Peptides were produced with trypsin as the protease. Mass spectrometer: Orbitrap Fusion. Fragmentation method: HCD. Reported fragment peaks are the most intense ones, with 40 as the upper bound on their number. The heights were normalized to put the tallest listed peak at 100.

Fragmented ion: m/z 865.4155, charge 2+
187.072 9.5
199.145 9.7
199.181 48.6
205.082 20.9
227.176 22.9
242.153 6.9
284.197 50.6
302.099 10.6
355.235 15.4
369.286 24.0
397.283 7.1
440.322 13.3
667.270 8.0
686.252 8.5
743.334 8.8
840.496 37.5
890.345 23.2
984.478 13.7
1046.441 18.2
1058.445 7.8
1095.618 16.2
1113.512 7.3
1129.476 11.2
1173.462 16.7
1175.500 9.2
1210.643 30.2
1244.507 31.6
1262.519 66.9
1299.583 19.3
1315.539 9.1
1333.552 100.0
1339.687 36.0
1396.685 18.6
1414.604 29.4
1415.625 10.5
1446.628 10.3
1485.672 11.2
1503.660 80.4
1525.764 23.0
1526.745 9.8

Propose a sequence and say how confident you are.
- LLGLASERPSADQ(deam)GEDA, probability 99%

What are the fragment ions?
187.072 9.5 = y2-H2O
199.145 9.7 = n/a
199.181 48.6 = a2
205.082 20.9 = y2
227.176 22.9 = b2
242.153 6.9 = internal GLA
284.197 50.6 = b3
302.099 10.6 = internal DQ(deam)G
355.235 15.4 = internal LGLA
369.286 24.0 = a4
397.283 7.1 = b4
440.322 13.3 = n/a
667.270 8.0 = n/a
686.252 8.5 = n/a
743.334 8.8 = y15-H2O^2+
840.496 37.5 = b8
890.345 23.2 = y9
984.478 13.7 = n/a
1046.441 18.2 = y10
1058.445 7.8 = n/a
1095.618 16.2 = b11
1113.512 7.3 = n/a
1129.476 11.2 = n/a
1173.462 16.7 = n/a
1175.500 9.2 = n/a
1210.643 30.2 = b12
1244.507 31.6 = y12-H2O
1262.519 66.9 = y12
1299.583 19.3 = n/a
1315.539 9.1 = y13-H2O
1333.552 100.0 = y13
1339.687 36.0 = b13
1396.685 18.6 = n/a
1414.604 29.4 = n/a
1415.625 10.5 = n/a
1446.628 10.3 = y14
1485.672 11.2 = n/a
1503.660 80.4 = y15
1525.764 23.0 = b15
1526.745 9.8 = n/a